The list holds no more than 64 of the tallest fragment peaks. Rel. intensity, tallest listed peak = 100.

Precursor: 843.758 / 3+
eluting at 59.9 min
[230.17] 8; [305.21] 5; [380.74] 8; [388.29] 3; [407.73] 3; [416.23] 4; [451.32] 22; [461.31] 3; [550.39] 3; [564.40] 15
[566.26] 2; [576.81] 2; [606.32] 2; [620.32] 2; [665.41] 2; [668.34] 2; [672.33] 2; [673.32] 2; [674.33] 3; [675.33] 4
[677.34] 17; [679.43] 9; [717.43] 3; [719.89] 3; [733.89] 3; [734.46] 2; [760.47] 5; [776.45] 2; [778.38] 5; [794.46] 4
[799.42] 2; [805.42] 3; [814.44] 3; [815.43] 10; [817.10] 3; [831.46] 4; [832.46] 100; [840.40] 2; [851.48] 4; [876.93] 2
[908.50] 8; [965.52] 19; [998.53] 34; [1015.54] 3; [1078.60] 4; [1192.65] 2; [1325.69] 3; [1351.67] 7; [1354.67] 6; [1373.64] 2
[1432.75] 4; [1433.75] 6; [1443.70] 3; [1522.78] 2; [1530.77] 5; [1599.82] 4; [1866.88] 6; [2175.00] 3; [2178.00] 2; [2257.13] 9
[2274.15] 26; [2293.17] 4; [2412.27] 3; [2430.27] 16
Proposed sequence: (+304.21)-RQQDPS(+79.97)PGSNLGGGDDLK(+304.21)
Conf.: near certain
PTMs: a TMTpro tag on the N-terminus, phosphorylation on S6 and a TMTpro tag on K18
Share of listed intensity explained: 62%
Annotation: [(305.21, "whole tag"), (407.73, "b4-H2O++"), (451.32, "y1"), (461.31, "b1"), (564.40, "y2"), (576.81, "b8-H3PO4++"), (620.32, "b9-H3PO4++"), (677.34, "b10-H3PO4++"), (679.43, "y3"), (717.43, "b3"), (733.89, "b11-H3PO4++"), (776.45, "y4-H2O"), (794.46, "y4"), (814.44, "b4-H2O"), (815.43, "b4-NH3"), (832.46, "b4"), (840.40, "y14-H2O++"), (851.48, "y5"), (876.93, "b15-H3PO4++"), (908.50, "y6"), (965.52, "y7"), (998.53, "b6-H3PO4"), (1078.60, "y8"), (1192.65, "y9"), (1433.75, "y12"), (1599.82, "y14-H3PO4")]

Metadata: The sample comes from Mus musculus. Experimental condition: material: chondrocytes; extract: phosphopeptide enriched (Fe-NTA); fraction: 01. Cleaved with trypsin. Tandem mass spectra were obtained on Orbitrap Fusion Lumos.